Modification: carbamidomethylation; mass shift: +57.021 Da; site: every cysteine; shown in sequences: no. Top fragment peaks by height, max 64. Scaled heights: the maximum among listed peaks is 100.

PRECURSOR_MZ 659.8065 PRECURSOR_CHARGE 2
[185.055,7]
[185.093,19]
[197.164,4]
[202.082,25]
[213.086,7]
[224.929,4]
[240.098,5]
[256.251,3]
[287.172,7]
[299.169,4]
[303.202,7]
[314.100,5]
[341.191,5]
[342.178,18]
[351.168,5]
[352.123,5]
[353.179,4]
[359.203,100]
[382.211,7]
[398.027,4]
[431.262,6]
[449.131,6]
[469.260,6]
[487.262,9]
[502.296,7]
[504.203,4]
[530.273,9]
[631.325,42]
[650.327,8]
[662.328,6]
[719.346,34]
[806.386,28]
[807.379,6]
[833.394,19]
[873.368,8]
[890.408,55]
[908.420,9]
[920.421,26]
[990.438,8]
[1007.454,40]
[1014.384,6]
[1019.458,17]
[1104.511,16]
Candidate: VDPSNSGCAQGVK
Match probability: 0.99
Modifications: only the fixed ones
Molecular formula: C52H87N17O21S
Protein match: Stress-induced protein sti1 (LMXM_08_1110, E9AMI1)
Taxon: Leishmania mexicana
Observed mass: 1317.598 Da
Order not shown by the fragments: V1-D2, G11-K13
What each peak is: [(303.202, "y3"), (431.262, "y4"), (502.296, "y5"), (662.328, "y6"), (719.346, "y7"), (806.386, "y8"), (920.421, "y9"), (1007.454, "y10"), (1104.511, "y11"), (990.438, "y10-NH3")]

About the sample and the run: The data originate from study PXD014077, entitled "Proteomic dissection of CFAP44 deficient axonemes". Taxonomy: Leishmania mexicana MHOM/GT/2001/U1103. Experimental condition: strain: MHOM/GT/2001/U1103 Cas9 T7; material: flagellar skeletons (axonemes) of promastigotes; genotype: parental (Cas9 T7); extract: detergent- and salt-insoluble flagellar skeleton fraction. Proteins were subjected to digestion with trypsin. Run on Q Exactive, fragmented with HCD.